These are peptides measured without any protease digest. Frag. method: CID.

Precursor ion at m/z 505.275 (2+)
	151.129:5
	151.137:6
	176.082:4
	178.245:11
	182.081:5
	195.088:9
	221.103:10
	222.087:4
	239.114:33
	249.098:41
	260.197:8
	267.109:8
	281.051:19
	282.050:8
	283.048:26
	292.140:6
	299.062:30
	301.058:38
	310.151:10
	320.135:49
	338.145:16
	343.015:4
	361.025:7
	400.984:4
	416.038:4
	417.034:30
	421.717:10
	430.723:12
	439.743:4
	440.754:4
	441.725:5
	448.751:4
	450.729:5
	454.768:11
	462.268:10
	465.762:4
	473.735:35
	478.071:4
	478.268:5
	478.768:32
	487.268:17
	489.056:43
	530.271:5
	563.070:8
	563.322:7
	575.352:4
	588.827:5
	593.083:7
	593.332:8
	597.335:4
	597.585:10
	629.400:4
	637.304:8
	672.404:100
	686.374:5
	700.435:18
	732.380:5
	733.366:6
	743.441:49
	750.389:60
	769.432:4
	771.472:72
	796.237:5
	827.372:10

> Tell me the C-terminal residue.
Leucine or isoleucine, written L/I.

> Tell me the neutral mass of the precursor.
1008.535 Da, which is the difference m/z − 1.00728 multiplied by 2.

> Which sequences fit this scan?
EHAPIRSSL (99%)

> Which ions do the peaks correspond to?
462.268 → y4
575.352 → y5
672.404 → y6
743.441 → y7
440.754 → y8 2+
267.109 → b2
338.145 → b3
249.098 → b2-H2O
320.135 → b3-H2O
530.271 → b5-H2O
686.374 → b6-H2O
430.723 → b8-H2O 2+
239.114 → a2
310.151 → a3
Another precursor seems to contribute: THAAQQLKL (2+), giving y2 260.197, y5 629.400, b6 637.304, y6 700.435, b7 750.389, y7 771.472